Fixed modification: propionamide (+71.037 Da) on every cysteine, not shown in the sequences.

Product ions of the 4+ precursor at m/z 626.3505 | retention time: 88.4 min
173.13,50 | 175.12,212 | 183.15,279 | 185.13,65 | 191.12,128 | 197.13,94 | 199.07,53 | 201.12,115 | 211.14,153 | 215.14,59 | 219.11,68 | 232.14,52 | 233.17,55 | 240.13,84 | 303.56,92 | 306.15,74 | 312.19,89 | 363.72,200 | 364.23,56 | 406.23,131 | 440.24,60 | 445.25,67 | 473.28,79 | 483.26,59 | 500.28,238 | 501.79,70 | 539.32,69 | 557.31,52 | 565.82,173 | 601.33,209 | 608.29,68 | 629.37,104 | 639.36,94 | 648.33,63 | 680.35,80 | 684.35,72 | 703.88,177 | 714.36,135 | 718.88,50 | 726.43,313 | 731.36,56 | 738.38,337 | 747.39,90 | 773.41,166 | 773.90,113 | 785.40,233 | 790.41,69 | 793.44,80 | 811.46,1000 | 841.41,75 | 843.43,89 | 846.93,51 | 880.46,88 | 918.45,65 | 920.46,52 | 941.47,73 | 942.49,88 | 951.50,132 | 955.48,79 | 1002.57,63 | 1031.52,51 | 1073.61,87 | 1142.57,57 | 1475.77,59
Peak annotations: y7 (811.46); b15-H2O^2+ (738.38); int. PI-CO (183.15); y4 (500.28); y1 (175.12); y5 (601.33); b14^2+ (703.88); b12^2+ (565.82); int. PI (211.14); y7^2+ (406.23); b13^2+ (639.36); int. VP (197.13); b15^2+ (747.39); b3 (312.19); b11 (1073.61); b10^2+ (501.79); b5 (539.32); b8 (790.41); b9^2+ (445.25); int. LA (185.13); b10 (1002.57); b4 (440.24); y4-NH3 (483.26); b15-H2O (1475.77); int. LT (215.14); b12-NH3^2+ (557.31)
Putative peptide: TPIQVGGHVLAGFESVVPLTPVER
Confidence: 0.99
PTMs: none; Formula: C114H184N30O33; Precursor mass error: +3.5 ppm; Matched intensity: 53%; Bond coverage: 15 of 23; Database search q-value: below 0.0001; Species: Bos taurus

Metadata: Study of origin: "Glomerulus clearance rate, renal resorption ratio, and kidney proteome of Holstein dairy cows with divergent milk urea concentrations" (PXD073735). Origin (species): Bos taurus. The sample: strain: German Holstein; material: kidney cortex and medulla; medium: total mixed ration, 15% crude protein. Peptides were produced with trypsin as the protease. Which instrument? Q Exactive HF.